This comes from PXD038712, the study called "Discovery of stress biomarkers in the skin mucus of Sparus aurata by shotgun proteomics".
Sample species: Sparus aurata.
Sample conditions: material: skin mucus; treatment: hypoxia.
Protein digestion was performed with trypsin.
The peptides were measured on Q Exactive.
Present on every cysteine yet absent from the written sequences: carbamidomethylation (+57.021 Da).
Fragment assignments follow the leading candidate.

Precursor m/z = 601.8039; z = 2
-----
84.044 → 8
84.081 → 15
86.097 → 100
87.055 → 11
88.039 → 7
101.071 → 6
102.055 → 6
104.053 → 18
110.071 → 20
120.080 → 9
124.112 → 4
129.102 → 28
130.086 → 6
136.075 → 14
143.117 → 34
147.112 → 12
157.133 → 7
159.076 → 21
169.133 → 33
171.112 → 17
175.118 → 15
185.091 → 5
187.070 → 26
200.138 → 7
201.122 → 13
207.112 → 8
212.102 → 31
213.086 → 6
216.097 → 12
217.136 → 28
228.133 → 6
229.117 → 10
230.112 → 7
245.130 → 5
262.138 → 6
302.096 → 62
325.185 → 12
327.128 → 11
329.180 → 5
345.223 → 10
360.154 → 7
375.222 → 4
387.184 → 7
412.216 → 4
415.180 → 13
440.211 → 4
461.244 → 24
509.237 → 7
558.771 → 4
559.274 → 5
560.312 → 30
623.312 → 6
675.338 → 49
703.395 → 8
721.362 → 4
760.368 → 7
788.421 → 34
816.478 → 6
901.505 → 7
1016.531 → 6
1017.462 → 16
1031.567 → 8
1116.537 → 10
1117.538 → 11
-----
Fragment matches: 84.044 (immonium Q-NH3); 86.097 (immonium L/I); 88.039 (a1); 101.071 (immonium Q); 159.076 (a2); 175.118 (y1); 187.070 (b2); 201.122 (internal-DL-CO); 212.102 (internal-QT-H2O); 229.117 (internal-DL); 230.112 (internal-QT); 302.096 (b3); 387.184 (a4); 415.180 (b4); 461.244 (y4); 560.312 (y5); 675.338 (y6); 788.421 (y7); 901.505 (y8); 1016.531 (y9)
Peptide: DADLLDVGQTR (99%)
Modifications: none
Elemental formula: C49H83N15O20
Intensity explained: 50%
Organism: Sparus aurata
Stretches of unproven order: D1-A2, G8-T10
Looks chimeric with: IMDPNIVGAEHYDVAR, 3+, precursor 600.63. Ions: 245.130 (b2); 345.223 (y3); 360.154 (b3); 623.312 (y5); 760.368 (y6); 1017.462 (y9); 1116.537 (y10)